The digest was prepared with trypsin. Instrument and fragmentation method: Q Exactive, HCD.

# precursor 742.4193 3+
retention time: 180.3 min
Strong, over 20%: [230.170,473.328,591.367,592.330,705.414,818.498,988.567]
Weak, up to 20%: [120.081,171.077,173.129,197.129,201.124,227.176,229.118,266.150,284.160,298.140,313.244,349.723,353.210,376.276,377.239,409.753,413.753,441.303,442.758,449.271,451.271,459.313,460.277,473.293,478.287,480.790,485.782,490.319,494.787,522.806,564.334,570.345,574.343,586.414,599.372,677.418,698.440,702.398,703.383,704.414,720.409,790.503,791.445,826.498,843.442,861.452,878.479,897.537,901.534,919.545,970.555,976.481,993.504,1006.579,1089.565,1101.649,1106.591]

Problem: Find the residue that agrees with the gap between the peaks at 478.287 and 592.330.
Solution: The gap equals 114.043 and corresponds to asparagine (N), which has a residue mass of 114.043.

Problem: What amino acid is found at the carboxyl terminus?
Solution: Asparagine, written N.

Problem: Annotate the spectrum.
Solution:
  490.319 y2+
  591.367 y3+
  720.409 y4+
  791.445 y5+
  878.479 y6+
  993.504 y7+
  1106.591 y8+
  377.239 b1+
  478.287 b2+
  592.330 b3+
  705.414 b4+
  818.498 b5+
  919.545 b6+
  1006.579 b7+
  473.293 y2-NH3+
  574.343 y3-NH3+
  702.398 y4-H2O+
  703.383 y4-NH3+
  861.452 y6-NH3+
  976.481 y7-NH3+
  1089.565 y8-NH3+
  460.277 b2-H2O+
  901.534 b6-H2O+
  988.567 b7-H2O+
  1101.649 b8-H2O+
  564.334 a3+
  677.418 a4+
  790.503 a5+
  173.129 internal SI-CO
  201.124 internal SI
  227.176 internal LL
  229.118 internal LD
  441.303 internal TK[+229.1629]-H2O
  459.313 internal TK[+229.1629]
  120.081 imm(F)
  230.170 whole tag

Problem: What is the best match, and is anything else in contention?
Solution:
1) [+229.1629]-FTNLLTSILDSAETK[+229.1629]N [99%]

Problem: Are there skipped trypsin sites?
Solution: 1 missed, following K15.

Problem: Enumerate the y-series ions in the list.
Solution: y2, y3, y4, y5, y6, y7 and y8.

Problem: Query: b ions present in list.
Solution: b1, b2, b3, b4, b5, b6 and b7.

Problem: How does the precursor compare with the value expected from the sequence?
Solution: m/z calculated: 742.4192. Resulting error: +0.2 ppm.